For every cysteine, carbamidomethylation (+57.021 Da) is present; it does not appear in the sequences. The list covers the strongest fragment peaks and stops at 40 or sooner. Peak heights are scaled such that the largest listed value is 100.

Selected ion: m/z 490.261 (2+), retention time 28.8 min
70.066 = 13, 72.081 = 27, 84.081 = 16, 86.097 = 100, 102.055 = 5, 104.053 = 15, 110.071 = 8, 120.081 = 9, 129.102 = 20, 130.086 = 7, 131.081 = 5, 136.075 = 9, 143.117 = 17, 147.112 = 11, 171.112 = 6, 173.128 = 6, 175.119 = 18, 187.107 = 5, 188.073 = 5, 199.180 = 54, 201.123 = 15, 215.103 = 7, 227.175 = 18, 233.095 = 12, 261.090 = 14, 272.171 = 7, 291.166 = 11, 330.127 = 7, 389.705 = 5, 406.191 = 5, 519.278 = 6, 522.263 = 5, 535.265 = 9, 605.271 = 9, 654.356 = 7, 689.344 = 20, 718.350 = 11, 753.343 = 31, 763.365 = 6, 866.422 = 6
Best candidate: ILSM[+15.9949]IDSGK, 0.99
Theoretical neutral mass: 978.5056 Da
Intensity explained: 61%
Backbone bonds with an ion: 6 of 8
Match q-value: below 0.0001
Source protein: Aldehyde dehydrogenase domain-containing protein (A0A7M7Q608)
Residues whose order the peaks leave open: S3-M4, S7-G8
Fragment ions:
70.066 = 13 = ?, 72.081 = 27 = ?, 84.081 = 16 = K-NH3 immonium, 86.097 = 100 = L/I immonium, 102.055 = 5 = ?, 104.053 = 15 = M immonium, 110.071 = 8 = ?, 120.081 = 9 = ?, 129.102 = 20 = y1-H2O, 130.086 = 7 = y1-NH3, 131.081 = 5 = ?, 136.075 = 9 = ?, 143.117 = 17 = ?, 147.112 = 11 = y1, 171.112 = 6 = ?, 173.128 = 6 = internal LS-CO, 175.119 = 18 = ?, 187.107 = 5 = y2-NH3, 188.073 = 5 = ?, 199.180 = 54 = a2, 201.123 = 15 = internal LS, 215.103 = 7 = ?, 227.175 = 18 = b2, 233.095 = 12 = ?, 261.090 = 14 = ?, 272.171 = 7 = ?, 291.166 = 11 = y3, 330.127 = 7 = ?, 389.705 = 5 = ?, 406.191 = 5 = y4, 519.278 = 6 = y5, 522.263 = 5 = ?, 535.265 = 9 = ?, 605.271 = 9 = ?, 654.356 = 7 = ?, 689.344 = 20 = b6, 718.350 = 11 = ?, 753.343 = 31 = y7, 763.365 = 6 = ?, 866.422 = 6 = y8

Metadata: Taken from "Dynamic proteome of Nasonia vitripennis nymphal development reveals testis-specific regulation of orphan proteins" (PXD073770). Source organism: Nasonia vitripennis. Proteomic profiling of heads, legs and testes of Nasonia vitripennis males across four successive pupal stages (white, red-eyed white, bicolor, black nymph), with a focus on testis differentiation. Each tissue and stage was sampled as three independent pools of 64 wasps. The digestion used trypsin. The data come from Q Exactive HF.